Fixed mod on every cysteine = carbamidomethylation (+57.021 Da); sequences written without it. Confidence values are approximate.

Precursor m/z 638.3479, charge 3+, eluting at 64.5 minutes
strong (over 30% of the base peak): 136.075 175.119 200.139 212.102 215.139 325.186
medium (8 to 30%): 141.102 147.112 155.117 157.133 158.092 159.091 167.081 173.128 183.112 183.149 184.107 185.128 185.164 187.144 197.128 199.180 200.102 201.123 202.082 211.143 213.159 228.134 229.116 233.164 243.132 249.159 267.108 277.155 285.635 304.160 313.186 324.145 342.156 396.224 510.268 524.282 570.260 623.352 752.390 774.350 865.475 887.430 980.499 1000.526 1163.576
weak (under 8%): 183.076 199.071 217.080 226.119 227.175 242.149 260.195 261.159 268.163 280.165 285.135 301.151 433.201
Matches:
* IPNLAQIYLIGFHEER | secure
PTMs: none; Elemental formula: C89H137N23O24; Calculated monoisotopic mass: 1912.0207 Da; Mass error: +0.6 ppm; Intensity explained: 35%; Backbone bonds with an ion: 10 of 15; Observed mass: 1912.022 Da; Order not fixed by the main ion series: I1-P2, L4-I7, G11-F12
Fragment matches: 136.075 is immonium Y; 175.119 is y1; 325.186 is b3; 774.350 is y6; 304.160 is y2; 887.430 is y7; 524.282 is PNLAQ internal; 158.092 is y1-17; 1163.576 is y9; 313.186 is LAQ internal; 396.224 is PNLA internal; 342.156 is GFH internal; 211.143 is b2; 1000.526 is y8; 183.149 is a2; 570.260 is y4; 285.635 is y4^2+; 433.201 is y3

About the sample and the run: Proteolysis was carried out with trypsin. The fragments were produced by HCD.